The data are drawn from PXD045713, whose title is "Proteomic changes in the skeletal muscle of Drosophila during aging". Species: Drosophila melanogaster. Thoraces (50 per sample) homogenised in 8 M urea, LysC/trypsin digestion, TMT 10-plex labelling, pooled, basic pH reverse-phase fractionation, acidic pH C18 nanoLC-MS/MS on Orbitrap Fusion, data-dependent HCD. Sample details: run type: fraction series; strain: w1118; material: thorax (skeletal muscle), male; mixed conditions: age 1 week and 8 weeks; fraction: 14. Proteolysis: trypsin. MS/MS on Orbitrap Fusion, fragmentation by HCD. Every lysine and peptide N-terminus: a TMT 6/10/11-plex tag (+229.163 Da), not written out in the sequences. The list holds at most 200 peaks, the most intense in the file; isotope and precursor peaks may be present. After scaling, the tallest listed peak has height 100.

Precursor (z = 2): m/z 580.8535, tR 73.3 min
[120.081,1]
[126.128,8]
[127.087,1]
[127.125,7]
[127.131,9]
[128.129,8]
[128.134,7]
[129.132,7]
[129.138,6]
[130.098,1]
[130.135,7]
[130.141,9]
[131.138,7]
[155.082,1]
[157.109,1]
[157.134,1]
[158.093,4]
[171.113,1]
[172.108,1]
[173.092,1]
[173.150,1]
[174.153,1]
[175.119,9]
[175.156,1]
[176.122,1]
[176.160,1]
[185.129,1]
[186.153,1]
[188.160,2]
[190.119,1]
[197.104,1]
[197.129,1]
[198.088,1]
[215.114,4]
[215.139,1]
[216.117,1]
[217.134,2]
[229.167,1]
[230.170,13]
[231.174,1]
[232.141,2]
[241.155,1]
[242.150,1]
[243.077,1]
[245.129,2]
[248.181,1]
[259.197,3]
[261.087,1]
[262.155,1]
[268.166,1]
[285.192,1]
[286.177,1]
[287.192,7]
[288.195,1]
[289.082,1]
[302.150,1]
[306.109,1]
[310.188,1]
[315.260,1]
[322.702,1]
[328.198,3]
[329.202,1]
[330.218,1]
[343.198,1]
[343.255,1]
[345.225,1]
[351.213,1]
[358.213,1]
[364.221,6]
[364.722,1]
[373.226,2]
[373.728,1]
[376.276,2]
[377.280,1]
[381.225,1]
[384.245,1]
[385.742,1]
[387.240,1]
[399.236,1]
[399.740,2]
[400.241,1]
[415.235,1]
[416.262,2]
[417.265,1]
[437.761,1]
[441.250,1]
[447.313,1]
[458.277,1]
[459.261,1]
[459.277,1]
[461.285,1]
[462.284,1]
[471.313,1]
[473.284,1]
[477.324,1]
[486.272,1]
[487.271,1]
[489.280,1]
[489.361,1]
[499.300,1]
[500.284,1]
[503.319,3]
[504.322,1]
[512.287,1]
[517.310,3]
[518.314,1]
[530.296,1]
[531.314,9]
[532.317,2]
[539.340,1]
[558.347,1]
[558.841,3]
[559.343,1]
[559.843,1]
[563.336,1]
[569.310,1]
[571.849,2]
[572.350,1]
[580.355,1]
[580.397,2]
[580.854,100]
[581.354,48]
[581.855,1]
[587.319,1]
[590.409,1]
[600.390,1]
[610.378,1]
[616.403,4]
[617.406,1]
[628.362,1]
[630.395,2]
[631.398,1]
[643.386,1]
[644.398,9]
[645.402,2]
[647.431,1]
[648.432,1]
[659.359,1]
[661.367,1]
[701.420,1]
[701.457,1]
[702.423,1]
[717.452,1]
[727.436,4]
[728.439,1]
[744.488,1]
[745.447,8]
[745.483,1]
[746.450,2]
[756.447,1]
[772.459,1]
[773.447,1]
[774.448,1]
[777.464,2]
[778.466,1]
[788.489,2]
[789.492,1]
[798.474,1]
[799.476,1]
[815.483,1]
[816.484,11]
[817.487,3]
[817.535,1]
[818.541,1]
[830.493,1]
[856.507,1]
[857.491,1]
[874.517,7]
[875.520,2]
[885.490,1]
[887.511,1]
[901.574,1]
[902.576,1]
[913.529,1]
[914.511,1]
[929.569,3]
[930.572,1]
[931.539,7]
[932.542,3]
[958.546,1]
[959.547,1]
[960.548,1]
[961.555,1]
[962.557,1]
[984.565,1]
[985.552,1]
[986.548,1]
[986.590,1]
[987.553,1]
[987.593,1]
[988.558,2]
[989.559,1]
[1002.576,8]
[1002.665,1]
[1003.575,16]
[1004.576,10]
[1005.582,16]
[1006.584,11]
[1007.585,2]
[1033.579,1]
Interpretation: GPFITALGR (0.99)
Modified residues: only the fixed ones; Formula: C51[13C]4H90N13[15N]O13; Mass error: +0.7 ppm; Matched intensity: 74%; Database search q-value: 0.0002; Protein match: PDZ and LIM domain protein Zasp (Zasp52, A1ZA47); Location: 2029-2037; Taxon: Drosophila melanogaster
Matched peaks: precursor++ at 580.854, precursor++ isotope at 581.354, intact tag at 230.170, b(6) at 816.484, y(1) at 175.119, b(3) at 531.314, tag reporter at 127.131, b(4) at 644.398, tag reporter at 130.141, tag reporter at 126.128, b(5) at 745.447, tag reporter at 128.129, tag reporter at 127.125, tag reporter at 129.132, b(1) at 287.192, tag reporter at 128.134, y(8) at 874.517, tag reporter at 131.138, tag reporter at 130.135, tag reporter at 129.138, y(2)-NH3 at 215.114, a(4) at 616.403, b(5)-H2O at 727.436, y(1)-NH3 at 158.093, y(5) at 517.310, b(6) isotope at 817.487, a(1) at 259.197, b(7) at 929.569, y(3)-NH3 at 328.198, a(3) at 503.319, precursor-H2O++ at 571.849, y(8) isotope at 875.520, y(6) at 630.395, b(5) isotope at 746.450, y(2) at 232.141, a(6) at 788.489, y(4) at 416.262, b(4) isotope at 645.402, PF internal at 245.129, b(3) isotope at 532.317, y(7) at 777.464, PF-CO internal at 217.134, b(6)-H2O at 798.474, b(8) at 986.590, y(3) at 345.225, precursor-H2O++ isotope at 572.350, PFI internal at 358.213, TA internal at 173.092, b(7) isotope at 930.572, b(5)-H2O isotope at 728.439, a(4) isotope at 617.406, a(7) at 901.574, a(5) at 717.452, intact tag isotope at 231.174, TA-H2O internal at 155.082, y(4)-NH3 at 399.236, a(6) isotope at 789.492, ITA internal at 286.177, PFITA internal at 530.296, y(5) isotope at 518.314, ITA-H2O internal at 268.166, IT-H2O internal at 197.129, y(6) isotope at 631.398, imm F at 120.081, y(5)-NH3 at 500.284, b(2) at 384.245, y(7) isotope at 778.466, b(1) isotope at 288.195, a(3) isotope at 504.322, b(6)-H2O isotope at 799.476, y(8)-NH3 at 857.491, b(8) isotope at 987.593, y(1)-H2O at 157.109, precursor++ 2nd isotope at 581.855, AL-CO internal at 157.134, y(1) isotope at 176.122, LG internal at 171.113, AL internal at 185.129, y(8)++ at 437.761, a(7) isotope at 902.576, PFIT internal at 459.261, PFITAL internal at 643.386, y(4) isotope at 417.265, y(3)-NH3 isotope at 329.202, ALG internal at 242.150, y(5)-H2O at 499.300, y(8)-H2O at 856.507, TALG internal at 343.198, y(2)-NH3 isotope at 216.117, IT internal at 215.139